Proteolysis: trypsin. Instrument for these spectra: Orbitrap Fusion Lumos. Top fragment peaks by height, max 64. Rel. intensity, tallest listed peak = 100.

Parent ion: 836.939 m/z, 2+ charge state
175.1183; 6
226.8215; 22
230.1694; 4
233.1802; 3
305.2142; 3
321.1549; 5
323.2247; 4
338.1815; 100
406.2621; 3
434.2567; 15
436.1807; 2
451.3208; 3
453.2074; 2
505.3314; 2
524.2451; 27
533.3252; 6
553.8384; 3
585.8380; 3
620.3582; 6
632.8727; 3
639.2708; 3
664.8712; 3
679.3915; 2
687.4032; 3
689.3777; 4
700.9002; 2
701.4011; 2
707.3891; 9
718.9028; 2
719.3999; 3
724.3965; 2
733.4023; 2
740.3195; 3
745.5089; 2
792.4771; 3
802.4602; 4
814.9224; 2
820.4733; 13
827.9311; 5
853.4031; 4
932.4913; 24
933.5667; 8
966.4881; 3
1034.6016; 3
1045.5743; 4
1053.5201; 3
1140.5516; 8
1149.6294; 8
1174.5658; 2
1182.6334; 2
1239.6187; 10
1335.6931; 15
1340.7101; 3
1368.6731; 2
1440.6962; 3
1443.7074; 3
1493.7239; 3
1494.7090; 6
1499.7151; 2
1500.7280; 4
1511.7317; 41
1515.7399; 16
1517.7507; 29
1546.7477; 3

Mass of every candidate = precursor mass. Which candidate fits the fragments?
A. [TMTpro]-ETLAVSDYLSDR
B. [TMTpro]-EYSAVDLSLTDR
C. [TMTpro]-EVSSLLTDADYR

Option C. The number of matched b and y ions is 3 for A, 3 for B and 19 for C.

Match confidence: 99%
Annotated peaks: 338.18 [y2] | 524.25 [y4] | 434.26 [b1] | 1335.69 [b10] | 820.47 [b5] | 1239.62 [y11] | 707.39 [b4] | 1140.55 [y10] | 1149.63 [b8] | 620.36 [b3] | 175.12 [y1] | 533.33 [b2] | 321.15 [y2-NH3] | 827.93 [p-H2O++] | 802.46 [b5-H2O] | 853.40 [y7] | 689.38 [b4-H2O] | 305.21 [cleaved tag] | 639.27 [y5] | 1053.52 [y9] | 792.48 [a5] | 740.32 [y6] | 1034.60 [b7] | 966.49 [y8] | 406.26 [a1] | 453.21 [y3] | 505.33 [a2] | 679.39 [a4] | 436.18 [y3-NH3]